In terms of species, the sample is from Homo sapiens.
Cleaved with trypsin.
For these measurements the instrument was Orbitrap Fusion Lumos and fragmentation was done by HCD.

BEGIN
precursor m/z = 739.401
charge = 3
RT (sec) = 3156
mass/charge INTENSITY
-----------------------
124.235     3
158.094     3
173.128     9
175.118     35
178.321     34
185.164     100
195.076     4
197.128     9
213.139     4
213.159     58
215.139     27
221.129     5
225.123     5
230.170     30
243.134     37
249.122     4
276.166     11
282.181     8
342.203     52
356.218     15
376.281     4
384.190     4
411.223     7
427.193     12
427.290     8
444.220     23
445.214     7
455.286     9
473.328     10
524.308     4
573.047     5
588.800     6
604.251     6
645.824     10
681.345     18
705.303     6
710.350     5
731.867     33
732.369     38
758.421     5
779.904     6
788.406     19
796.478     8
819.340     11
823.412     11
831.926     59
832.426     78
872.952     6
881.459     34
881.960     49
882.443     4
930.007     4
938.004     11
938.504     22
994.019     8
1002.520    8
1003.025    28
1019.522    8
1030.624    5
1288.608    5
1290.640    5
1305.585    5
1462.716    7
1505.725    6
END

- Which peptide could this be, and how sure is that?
  VLELVSITANK(tmt)NTC(cam)PGDR, 0.99

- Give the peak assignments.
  [(158.094, "y1-NH3"), (175.118, "y1"), (185.164, "a2"), (197.128, "int. IT-H2O"), (213.159, "b2"), (215.139, "int. IT"), (225.123, "int. LE-H2O"), (230.170, "cleaved tag"), (243.134, "int. LE"), (342.203, "b3"), (356.218, "int. LEL"), (427.193, "y4-NH3"), (427.290, "a4"), (444.220, "y4"), (455.286, "b4"), (588.800, "y8(2+)"), (604.251, "y5"), (645.824, "y9(2+)"), (681.345, "y10(2+)"), (705.303, "y6"), (731.867, "y11(2+)"), (732.369, "y11(2+) 13C"), (788.406, "y12(2+)"), (819.340, "y7"), (823.412, "y13-NH3(2+)"), (831.926, "y13(2+)"), (832.426, "y13(2+) 13C"), (872.952, "y14-NH3(2+)"), (881.459, "y14(2+)"), (881.960, "y14(2+) 13C"), (938.004, "y15(2+)"), (938.504, "y15(2+) 13C"), (1002.520, "y16(2+)"), (1290.640, "y9"), (1462.716, "y11")]

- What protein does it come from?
  Serine hydroxymethyltransferase, mitochondrial (SHMT2, P34897), residues 399 to 416.

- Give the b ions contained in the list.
  b2, b3 and b4.